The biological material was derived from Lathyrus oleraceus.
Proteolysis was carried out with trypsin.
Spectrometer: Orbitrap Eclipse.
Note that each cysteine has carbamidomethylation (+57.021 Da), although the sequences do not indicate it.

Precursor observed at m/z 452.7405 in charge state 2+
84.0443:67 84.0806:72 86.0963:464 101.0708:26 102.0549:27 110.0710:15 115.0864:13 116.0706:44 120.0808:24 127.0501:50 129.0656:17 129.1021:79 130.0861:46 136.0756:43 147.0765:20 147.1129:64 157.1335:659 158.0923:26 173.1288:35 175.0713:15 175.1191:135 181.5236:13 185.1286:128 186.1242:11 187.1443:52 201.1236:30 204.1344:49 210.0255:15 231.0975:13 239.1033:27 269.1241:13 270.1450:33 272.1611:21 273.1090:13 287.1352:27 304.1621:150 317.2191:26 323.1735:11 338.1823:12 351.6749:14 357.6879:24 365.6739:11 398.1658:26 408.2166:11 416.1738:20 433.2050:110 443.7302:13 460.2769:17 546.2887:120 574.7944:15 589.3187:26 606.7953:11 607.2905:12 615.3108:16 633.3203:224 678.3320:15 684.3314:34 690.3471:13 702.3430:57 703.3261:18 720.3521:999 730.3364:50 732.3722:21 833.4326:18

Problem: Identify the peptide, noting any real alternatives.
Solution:
* ALSSLEER, probability 0.99

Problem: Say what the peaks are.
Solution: y1 (175.1191), y2 (304.1621), y3 (433.2050), y4 (546.2887), y5 (633.3203), y6 (720.3521), y7 (833.4326), b2 (185.1286), b3 (272.1611), y1-NH3 (158.0923), y2-NH3 (287.1352), y3-NH3 (416.1738), y5-H2O (615.3108), y6-H2O (702.3430), y6-NH3 (703.3261), y6-H2O^2 (351.6749), y7-H2O^2 (408.2166), a2 (157.1335), internal SS-CO (147.0765), internal LS-CO (173.1288), internal SS (175.0713), internal LS (201.1236), imm(E-H2O) (84.0443), imm(L/I) (86.0963), imm(E) (102.0549)

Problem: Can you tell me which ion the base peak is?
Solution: That's y6 at m/z 720.3521, in other words the last 6 residues (SSLEER), charge 1+.